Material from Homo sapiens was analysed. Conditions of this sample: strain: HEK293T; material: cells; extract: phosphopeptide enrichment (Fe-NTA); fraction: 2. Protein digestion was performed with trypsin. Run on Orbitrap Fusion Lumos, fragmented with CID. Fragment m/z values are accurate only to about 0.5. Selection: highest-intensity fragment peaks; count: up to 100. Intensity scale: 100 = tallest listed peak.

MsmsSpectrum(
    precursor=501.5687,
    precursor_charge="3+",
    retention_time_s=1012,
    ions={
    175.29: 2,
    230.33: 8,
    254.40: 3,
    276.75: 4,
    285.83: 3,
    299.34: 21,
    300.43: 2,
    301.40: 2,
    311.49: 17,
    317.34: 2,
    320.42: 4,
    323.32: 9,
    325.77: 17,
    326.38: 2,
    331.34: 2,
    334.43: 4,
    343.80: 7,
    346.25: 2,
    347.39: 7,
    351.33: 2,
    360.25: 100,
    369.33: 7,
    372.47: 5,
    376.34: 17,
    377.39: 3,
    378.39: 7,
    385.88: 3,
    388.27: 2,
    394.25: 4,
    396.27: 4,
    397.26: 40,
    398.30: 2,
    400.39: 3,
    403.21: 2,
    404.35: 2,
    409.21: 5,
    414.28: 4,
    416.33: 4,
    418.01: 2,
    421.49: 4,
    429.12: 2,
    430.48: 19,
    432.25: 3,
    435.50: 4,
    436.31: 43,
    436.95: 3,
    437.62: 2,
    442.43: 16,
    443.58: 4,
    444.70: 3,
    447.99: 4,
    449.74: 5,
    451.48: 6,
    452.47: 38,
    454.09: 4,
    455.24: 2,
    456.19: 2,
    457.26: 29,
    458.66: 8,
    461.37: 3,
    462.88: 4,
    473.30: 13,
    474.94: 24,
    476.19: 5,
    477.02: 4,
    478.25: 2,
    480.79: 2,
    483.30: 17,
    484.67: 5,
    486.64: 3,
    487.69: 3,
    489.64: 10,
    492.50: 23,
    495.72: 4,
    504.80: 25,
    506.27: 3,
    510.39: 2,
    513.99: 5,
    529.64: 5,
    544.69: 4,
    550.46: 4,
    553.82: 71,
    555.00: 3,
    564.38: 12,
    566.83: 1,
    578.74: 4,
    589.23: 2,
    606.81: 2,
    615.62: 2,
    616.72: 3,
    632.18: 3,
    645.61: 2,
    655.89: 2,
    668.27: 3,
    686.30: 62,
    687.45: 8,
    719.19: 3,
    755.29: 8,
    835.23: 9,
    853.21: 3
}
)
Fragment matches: y6 = 686.30, y9++ = 553.82, b1 = 397.26, b3++ = 325.77, y9-H3PO4++ = 504.80, b2-H3PO4 = 396.27, b4-H3PO4++ = 360.25, b1 iso1 = 398.30, y6 iso1 = 687.45
Sequence: [+229.1629]-S[+79.9663]PRS[+79.9663]PLEATR - 0.98
Modified residues: a TMT 6/10/11-plex tag on the N-terminus, phosphorylation on S1 and phosphorylation on S4 | Precursor error: -3.4 ppm | Explained intensity: 36% | Bond coverage: 3 of 9 | Taxon: Homo sapiens | Order not shown by the fragments: P2-R3, P5-R10